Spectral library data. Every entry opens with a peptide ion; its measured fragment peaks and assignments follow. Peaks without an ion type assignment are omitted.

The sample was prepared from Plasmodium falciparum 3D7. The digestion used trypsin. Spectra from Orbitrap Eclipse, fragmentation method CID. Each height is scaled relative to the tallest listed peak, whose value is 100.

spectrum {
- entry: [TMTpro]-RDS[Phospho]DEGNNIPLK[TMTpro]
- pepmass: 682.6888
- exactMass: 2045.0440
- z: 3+
mz | rel. int. | assignment
:--- | :--- | :---
288.68 | 1 | b2(2+)
331.23 | 3 | y3(2+)
380.70 | 6 | b4-H3PO4(2+)
429.69 | 3 | b4(2+)
445.22 | 2 | b5-H3PO4(2+)
451.32 | 11 | y1
494.21 | 5 | b5(2+)
522.72 | 2 | b6(2+)
530.75 | 2 | b7-H3PO4(2+)
564.40 | 4 | y2
576.34 | 3 | b2
579.74 | 5 | b7(2+)
587.77 | 20 | b8-H3PO4(2+)
627.76 | 3 | b8-H2O(2+)
628.25 | 5 | b8-NH3(2+)
636.76 | 30 | b8(2+)
661.46 | 100 | y3
693.30 | 28 | b9(2+)
741.83 | 1 | b10(2+)
760.39 | 3 | b4-H3PO4
774.54 | 4 | y4
798.37 | 3 | b11(2+)
858.37 | 3 | b4
888.58 | 2 | y5
1059.65 | 2 | y7
1188.69 | 1 | y8
1287.62 | 2 | b9-H3PO4
1385.60 | 1 | b9
}
Match probability: 0.99

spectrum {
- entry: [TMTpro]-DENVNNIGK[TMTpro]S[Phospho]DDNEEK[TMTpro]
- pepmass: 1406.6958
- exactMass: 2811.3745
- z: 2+
mz | rel. int. | assignment
:--- | :--- | :---
420.24 | 20 | b1
451.32 | 21 | y1
549.28 | 12 | b2
580.36 | 20 | y2
663.33 | 18 | b3
762.40 | 28 | b4
805.44 | 10 | y4-H2O
823.45 | 96 | y4
876.44 | 29 | b5
938.48 | 73 | y5
990.48 | 56 | b6
1053.50 | 19 | y6
1075.57 | 14 | a7
1086.55 | 12 | b7-NH3
1103.57 | 88 | b7
1122.53 | 37 | y7-H3PO4
1148.09 | 14 | y15-H3PO4(2+)
1160.59 | 16 | b8
1188.57 | 15 | y15-NH3(2+)
1554.83 | 12 | y8-H3PO4
1555.83 | 17 | y8-H3PO4 isotope
1592.89 | 27 | b9
1593.89 | 49 | b9 isotope
1611.85 | 72 | y9-H3PO4
1612.85 | 100 | y9-H3PO4 isotope
1661.91 | 13 | b10-H3PO4
1662.92 | 19 | b10-H3PO4 isotope
1709.83 | 19 | y9
1710.83 | 30 | y9 isotope
1724.93 | 14 | y10-H3PO4
1776.94 | 26 | b11-H3PO4
1838.97 | 12 | y11-H3PO4
1839.98 | 22 | y11-H3PO4 isotope
1874.93 | 23 | b11
1875.93 | 45 | b11 isotope
1891.97 | 34 | b12-H3PO4
1953.02 | 10 | y12-H3PO4
1989.95 | 18 | b12
}
Match probability: 0.99

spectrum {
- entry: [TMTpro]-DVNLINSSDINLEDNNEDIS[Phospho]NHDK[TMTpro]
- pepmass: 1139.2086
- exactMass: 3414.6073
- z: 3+
mz | rel. int. | assignment
:--- | :--- | :---
420.24 | 26 | b1
451.32 | 72 | y1
500.28 | 49 | y6-H3PO4(2+)
519.31 | 15 | b2
557.80 | 18 | y7-H3PO4(2+)
566.35 | 43 | y2
633.35 | 34 | b3
703.41 | 26 | y3
736.36 | 61 | y10-H3PO4(2+)
736.86 | 62 | y10-H3PO4(2+) isotope
746.44 | 61 | b4
785.36 | 23 | y10(2+)
793.87 | 30 | y11-H3PO4(2+)
859.52 | 100 | b5
886.47 | 40 | y5-H3PO4
971.96 | 25 | y14-H3PO4(2+)
972.46 | 35 | y14-H3PO4(2+) isotope
973.57 | 42 | b6
999.56 | 31 | y6-H3PO4
1028.50 | 24 | y15-H3PO4(2+)
1029.00 | 58 | y15-H3PO4(2+) isotope
1060.60 | 19 | b7
1068.49 | 15 | y15-H2O(2+)
1077.49 | 19 | y15(2+)
1262.66 | 90 | b9
1375.74 | 57 | b10
1489.78 | 24 | b11
1490.78 | 30 | b11 isotope
1586.74 | 18 | y11-H3PO4
1587.74 | 20 | y11-H3PO4 isotope
1602.87 | 21 | b12
1603.87 | 33 | b12 isotope
1731.91 | 21 | b13
1732.91 | 32 | b13 isotope
1846.93 | 50 | b14
1847.94 | 75 | b14 isotope
}
Match probability: 0.99